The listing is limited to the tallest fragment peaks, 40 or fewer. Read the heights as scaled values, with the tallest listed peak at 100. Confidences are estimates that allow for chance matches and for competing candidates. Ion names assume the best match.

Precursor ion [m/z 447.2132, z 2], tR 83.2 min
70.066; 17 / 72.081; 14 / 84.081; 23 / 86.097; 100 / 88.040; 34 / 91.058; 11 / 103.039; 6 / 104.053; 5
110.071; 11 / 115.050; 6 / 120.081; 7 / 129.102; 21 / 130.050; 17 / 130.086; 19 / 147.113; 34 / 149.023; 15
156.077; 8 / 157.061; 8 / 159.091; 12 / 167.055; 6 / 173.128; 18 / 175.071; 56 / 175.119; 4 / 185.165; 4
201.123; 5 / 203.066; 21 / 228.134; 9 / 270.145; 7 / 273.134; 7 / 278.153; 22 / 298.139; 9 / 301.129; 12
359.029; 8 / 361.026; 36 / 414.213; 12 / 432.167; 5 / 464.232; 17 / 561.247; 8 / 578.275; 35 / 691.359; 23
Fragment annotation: imm K-NH3 (84.08), imm L/I (86.10), a(1) (88.04), imm M (104.05), y(1)-H2O (129.10), y(1)-NH3 (130.09), y(1) (147.11), imm W (159.09), internal SL-CO (173.13), a(2) (175.07), internal SL (201.12), b(2) (203.07), internal LN (228.13), internal NW-CO (273.13), y(2) (278.15), b(3)-H2O (298.14), internal NW (301.13), internal LNW (414.21), internal NWM (432.17), y(3) (464.23), y(4)-NH3 (561.25), y(4) (578.28), y(5) (691.36)
Rank 1: DSLNWMK (firm, 99%)
Monoisotopic mass: 892.4113 Da | Bonds covered: 5 of 6 | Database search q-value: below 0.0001 | Residues the ladder does not order: D1-S2

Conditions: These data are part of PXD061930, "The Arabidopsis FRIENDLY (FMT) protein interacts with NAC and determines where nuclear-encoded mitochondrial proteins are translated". Sample organism: Arabidopsis thaliana. Enzyme used for proteolysis: trypsin. The instrument was Q Exactive Plus.